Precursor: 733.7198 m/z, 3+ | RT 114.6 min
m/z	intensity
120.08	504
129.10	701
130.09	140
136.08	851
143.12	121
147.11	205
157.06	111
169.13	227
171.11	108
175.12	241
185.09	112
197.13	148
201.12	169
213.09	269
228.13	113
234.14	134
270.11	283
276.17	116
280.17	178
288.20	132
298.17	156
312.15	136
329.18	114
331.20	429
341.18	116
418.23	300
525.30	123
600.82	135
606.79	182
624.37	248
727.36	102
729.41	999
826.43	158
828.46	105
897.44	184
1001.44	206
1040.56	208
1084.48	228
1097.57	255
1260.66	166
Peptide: SDPVTLNVLYGPDVPTISPSK
Chance of being right: 99%
Molecular formula: C99H159N23O33 | Explained intensity: 72% | Bond coverage: 9 of 20 | Protein: Cell adhesion molecule CEACAM6 (CEACAM6, P40199) | Protein positions: 226-246 | Observed mass: 2198.138 Da
Marked peaks: y1 (147.11); y2 (234.14); y3 (331.20); y4 (418.23); y7 (729.41); y10 (1040.56); y11 (1097.57); b7 (727.36); b8 (826.43); y1-18 (129.10); y1-17 (130.09); internal-PV-28 (169.13); internal-SP (185.09); internal-PV (197.13); internal-VT (201.12); internal-DP (213.09); internal-LN (228.13); internal-GPD (270.11); internal-PVT-18 (280.17); internal-PVT (298.17); internal-DPV (312.15); internal-TLN (329.18); internal-PVTLN (525.30); internal-PVTLNV (624.37); immonium Y (136.08)

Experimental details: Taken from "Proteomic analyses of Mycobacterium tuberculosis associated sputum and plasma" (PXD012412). Species in the dataset: Mycobacterium tuberculosis and Homo sapiens. Conditions of this sample: extract: FASP tryptic digest. The protein sample was treated with trypsin for digestion. Which instrument and fragmentation? Q Exactive and HCD.